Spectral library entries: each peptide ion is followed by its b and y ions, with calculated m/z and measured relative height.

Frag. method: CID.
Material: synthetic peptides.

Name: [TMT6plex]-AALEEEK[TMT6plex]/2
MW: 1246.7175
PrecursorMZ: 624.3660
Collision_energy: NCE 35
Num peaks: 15
301.207 31 b1
372.244 39 b2
376.276 63 y1
382.205 1 y4(2+)
438.747 1 y5(2+)
474.266 2 y6(2+)
485.328 35 b3
505.318 49 y2
614.371 100 b4
634.361 40 y3
743.414 47 b5
763.404 49 y4
872.456 46 b6
876.488 32 y5
947.525 50 y6

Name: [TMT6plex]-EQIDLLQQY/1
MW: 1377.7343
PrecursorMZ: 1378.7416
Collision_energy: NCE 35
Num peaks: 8
487.271 12 b2
600.355 14 b3
715.382 100 b4
828.466 62 b5
941.551 81 b6
1020.536 1 y8
1069.609 70 b7
1197.668 65 b8

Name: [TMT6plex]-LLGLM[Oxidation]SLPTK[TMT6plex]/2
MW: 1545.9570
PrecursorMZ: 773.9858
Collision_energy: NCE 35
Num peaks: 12
343.254 25 b1
376.276 17 y1
456.338 25 b2
513.360 17 b3
574.376 100 y3
626.444 33 b4
687.460 17 y4
860.511 8 b6
921.528 8 y6
973.595 33 b7
1091.633 17 y8
1204.717 17 y9

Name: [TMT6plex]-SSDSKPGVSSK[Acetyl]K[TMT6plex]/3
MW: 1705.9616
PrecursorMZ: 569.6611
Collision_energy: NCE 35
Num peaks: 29
273.694 5 y2(2+)
317.202 5 b1
360.726 14 y4(2+)
367.698 6 b5(2+)
376.276 32 y1
410.260 4 y5(2+)
416.224 3 b6(2+)
438.771 3 y6(2+)
444.735 5 b7(2+)
487.298 100 y7(2+)
494.269 56 b8(2+)
519.261 3 b3
537.785 30 b9(2+)
546.381 16 y2
551.345 19 y8(2+)
581.301 5 b10(2+)
594.861 2 y9(2+)
633.413 17 y3
652.375 1 y10(2+)
666.354 20 b11(2+)
695.891 1 y11(2+)
720.445 56 y4
734.388 57 b5
819.514 2 y5
876.535 2 y6
888.462 1 b7
973.588 14 y7
987.531 9 b8
1074.563 2 b9

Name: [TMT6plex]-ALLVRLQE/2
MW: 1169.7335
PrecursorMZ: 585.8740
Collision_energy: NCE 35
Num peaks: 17
273.156 11 y4(2+)
276.119 3 y2
301.207 26 b1
389.203 2 y3
391.776 53 b5(2+)
414.291 54 b2
448.318 16 b6(2+)
512.347 66 b7(2+)
527.375 100 b3
545.304 7 y4
626.444 34 b4
644.373 23 y5
757.457 41 y6
782.545 4 b5
870.541 46 y7
895.629 3 b6
1023.688 1 b7

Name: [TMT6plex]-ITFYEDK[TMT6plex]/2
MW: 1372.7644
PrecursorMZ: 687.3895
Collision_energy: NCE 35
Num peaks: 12
343.254 29 b1
376.276 94 y1
444.302 19 b2
491.303 22 y2
591.370 22 b3
620.345 17 y3
754.434 17 b4
783.409 39 y4
883.476 24 b5
930.477 32 y5
998.503 100 b6
1031.525 86 y6

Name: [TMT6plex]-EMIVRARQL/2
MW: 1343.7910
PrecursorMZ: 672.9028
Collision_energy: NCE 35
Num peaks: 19
359.213 17 b1
416.262 2 y3
428.280 1 y7(2+)
429.757 4 b5(2+)
465.276 2 b6(2+)
487.299 11 y4
490.253 11 b2
493.800 18 y8(2+)
543.326 100 b7(2+)
603.337 13 b3
607.355 77 b8(2+)
643.400 34 y5
702.406 11 b4
742.468 3 y6
855.552 3 y7
858.507 8 b5
929.544 4 b6
986.593 13 y8
1085.645 2 b7

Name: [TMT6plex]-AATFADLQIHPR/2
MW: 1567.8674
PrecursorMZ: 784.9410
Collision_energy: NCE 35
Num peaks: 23
272.172 6 y2
301.207 11 b1
372.244 10 b2
409.231 4 y3
473.292 11 b3
522.315 3 y4
620.361 9 b4
649.359 8 b10(2+)
650.373 5 y5
691.398 9 b5
697.885 2 b11(2+)
763.457 100 y6
806.425 77 b6
878.484 8 y7
919.509 6 b7
949.521 12 y8
1047.567 16 b8
1096.590 13 y9
1160.651 20 b9
1197.637 15 y10
1268.675 14 y11
1297.710 9 b10
1394.763 3 b11

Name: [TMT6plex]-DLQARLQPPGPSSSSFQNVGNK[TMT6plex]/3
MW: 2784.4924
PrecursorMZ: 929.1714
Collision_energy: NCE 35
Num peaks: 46
345.197 6 b1
376.276 5 y1
407.243 4 b5(2+)
458.281 2 b2
490.319 3 y2
527.814 13 b7(2+)
547.340 26 y3
576.340 7 b8(2+)
586.340 5 b3
624.867 3 b9(2+)
646.409 8 y4
653.377 4 b10(2+)
657.377 3 b4
740.883 2 y12(2+)
745.420 4 b12(2+)
760.451 11 y5
769.394 3 y13(2+)
788.936 4 b13(2+)
813.478 4 b5
817.920 4 y14(2+)
832.452 5 b14(2+)
866.447 100 y15(2+)
875.968 8 b15(2+)
888.510 7 y6
949.502 6 b16(2+)
1013.531 17 b17(2+)
1035.578 5 y7
1054.621 56 b7
1065.069 4 y18(2+)
1070.553 27 b18(2+)
1100.587 5 y19(2+)
1120.087 10 b19(2+)
1122.610 6 y8
1148.598 6 b20(2+)
1151.673 2 b8
1164.617 6 y20(2+)
1205.619 9 b21(2+)
1209.642 3 y9
1221.159 17 y21(2+)
1296.675 3 y10
1305.748 9 b10
1480.759 2 y12
1537.781 2 y13
1576.865 2 b13
1634.834 4 y14
1731.886 6 y15